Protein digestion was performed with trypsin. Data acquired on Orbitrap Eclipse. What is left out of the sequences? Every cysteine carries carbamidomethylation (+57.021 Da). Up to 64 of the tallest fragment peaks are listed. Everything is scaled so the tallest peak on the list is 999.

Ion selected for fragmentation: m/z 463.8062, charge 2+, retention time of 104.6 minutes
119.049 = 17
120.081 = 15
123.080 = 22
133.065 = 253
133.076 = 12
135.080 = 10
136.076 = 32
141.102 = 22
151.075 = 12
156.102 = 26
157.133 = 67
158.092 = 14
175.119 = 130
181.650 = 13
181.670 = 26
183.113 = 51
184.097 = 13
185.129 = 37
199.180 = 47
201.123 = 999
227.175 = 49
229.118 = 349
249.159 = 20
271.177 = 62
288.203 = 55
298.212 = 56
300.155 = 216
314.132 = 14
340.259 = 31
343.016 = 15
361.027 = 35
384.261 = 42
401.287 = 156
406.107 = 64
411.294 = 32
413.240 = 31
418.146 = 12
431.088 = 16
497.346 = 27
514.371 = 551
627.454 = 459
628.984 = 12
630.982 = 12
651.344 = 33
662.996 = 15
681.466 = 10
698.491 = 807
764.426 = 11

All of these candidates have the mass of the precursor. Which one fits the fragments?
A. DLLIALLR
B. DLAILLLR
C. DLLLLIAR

B (DLAILLLR).

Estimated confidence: near certain
Explained peaks: 175.119 [y(1) +R], 288.203 [y(2) +L], 401.287 [y(3) +L], 514.371 [y(4) +L], 627.454 [y(5) +I], 698.491 [y(6) +A], 229.118 [b(2) +DL], 300.155 [b(3) +A], 413.240 [b(4) +I], 158.092 [y(1)-NH3], 271.177 [y(2)-NH3], 384.261 [y(3)-NH3], 497.346 [y(4)-NH3], 681.466 [y(6)-NH3], 201.123 [a(2)], 157.133 [internal LA-CO], 185.129 [internal LA], 199.180 [internal IL-CO], 227.175 [internal IL], 298.212 [internal LAI], 340.259 [internal ILL], 411.294 [internal LAIL]